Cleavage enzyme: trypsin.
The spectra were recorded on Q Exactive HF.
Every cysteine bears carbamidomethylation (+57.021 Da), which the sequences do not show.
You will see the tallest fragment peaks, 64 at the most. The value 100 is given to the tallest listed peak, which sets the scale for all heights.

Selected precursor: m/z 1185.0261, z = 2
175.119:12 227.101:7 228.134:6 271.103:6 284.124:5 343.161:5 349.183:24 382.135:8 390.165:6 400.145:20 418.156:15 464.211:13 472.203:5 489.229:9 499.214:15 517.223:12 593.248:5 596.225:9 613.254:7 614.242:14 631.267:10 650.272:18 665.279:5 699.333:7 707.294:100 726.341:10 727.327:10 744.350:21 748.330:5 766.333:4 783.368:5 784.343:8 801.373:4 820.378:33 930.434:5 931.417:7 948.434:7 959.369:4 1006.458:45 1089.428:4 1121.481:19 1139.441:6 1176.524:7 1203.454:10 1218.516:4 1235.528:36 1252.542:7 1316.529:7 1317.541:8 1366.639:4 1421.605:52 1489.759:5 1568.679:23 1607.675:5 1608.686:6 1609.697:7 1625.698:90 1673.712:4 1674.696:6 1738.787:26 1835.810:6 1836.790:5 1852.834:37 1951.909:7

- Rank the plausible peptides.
  SGGSEVNLGFWNDWIGGEDSSR
ID confidence: 99%

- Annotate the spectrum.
  175.119 = y1 | 228.134 = int NL | 271.103 = b4-H2O | 343.161 = int EVN | 349.183 = y3 | 400.145 = b5-H2O | 418.156 = b5 | 464.211 = y4 | 489.229 = a6 | 499.214 = b6-H2O | 517.223 = b6 | 593.248 = y5 | 613.254 = b7-H2O | 614.242 = b7-NH3 | 631.267 = b7 | 650.272 = y6 | 707.294 = y7 | 726.341 = b8-H2O | 727.327 = b8-NH3 | 744.350 = b8 | 783.368 = b9-H2O | 784.343 = b9-NH3 | 801.373 = b9 | 820.378 = y8 | 930.434 = b10-H2O | 931.417 = b10-NH3 | 948.434 = b10 | 1006.458 = y9 | 1121.481 = y10 | 1235.528 = y11 | 1421.605 = y12 | 1568.679 = y13 | 1607.675 = y14-H2O | 1608.686 = y14-H2O 13C | 1609.697 = y14-H2O 13C2 | 1625.698 = y14 | 1738.787 = y15 | 1835.810 = y16-NH3 | 1852.834 = y16